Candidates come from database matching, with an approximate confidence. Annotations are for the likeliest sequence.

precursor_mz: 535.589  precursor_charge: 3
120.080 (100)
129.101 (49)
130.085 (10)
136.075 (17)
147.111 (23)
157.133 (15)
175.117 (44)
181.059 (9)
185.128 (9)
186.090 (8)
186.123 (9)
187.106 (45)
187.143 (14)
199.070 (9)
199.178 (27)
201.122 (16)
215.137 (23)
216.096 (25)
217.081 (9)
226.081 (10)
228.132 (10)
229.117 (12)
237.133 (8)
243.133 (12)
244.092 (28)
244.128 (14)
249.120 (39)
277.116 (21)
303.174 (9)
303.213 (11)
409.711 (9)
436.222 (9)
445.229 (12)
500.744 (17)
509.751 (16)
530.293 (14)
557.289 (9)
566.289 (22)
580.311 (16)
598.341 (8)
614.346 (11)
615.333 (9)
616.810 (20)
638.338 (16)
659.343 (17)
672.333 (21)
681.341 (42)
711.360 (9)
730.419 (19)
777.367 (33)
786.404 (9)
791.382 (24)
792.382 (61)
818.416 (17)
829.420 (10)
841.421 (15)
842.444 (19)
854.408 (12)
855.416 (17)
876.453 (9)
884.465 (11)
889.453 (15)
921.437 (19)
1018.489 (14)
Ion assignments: y1 +R (175.117) | y4 +YLE (580.311) | y6 +HT (818.416) | y6^2 (409.711) | y7 +A (889.453) | y7^2 (445.229) | y8 +Q[Deamidated] (1018.489) | y8^2 (509.751) | y9^2 +L (566.289) | y10^2 +T (616.810) | y11^2 +E (681.341) | b2 +NE (244.092) | y7-H2O^2 (436.222) | y8-H2O^2 (500.744) | y9-H2O^2 (557.289) | y11-H2O^2 (672.333) | b2-H2O (226.081) | a2 (216.096) | imm. Y (136.075)
Rank 1: NEETLQ[Deamidated]AHTYLER (prob. 0.99)
Monoisotopic mass: 1603.7478 Da
Residues the ladder does not order: N1-E2, H8-T9, Y10-E12

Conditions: The sample was digested using trypsin. Measured on Orbitrap Exploris 480 (HCD).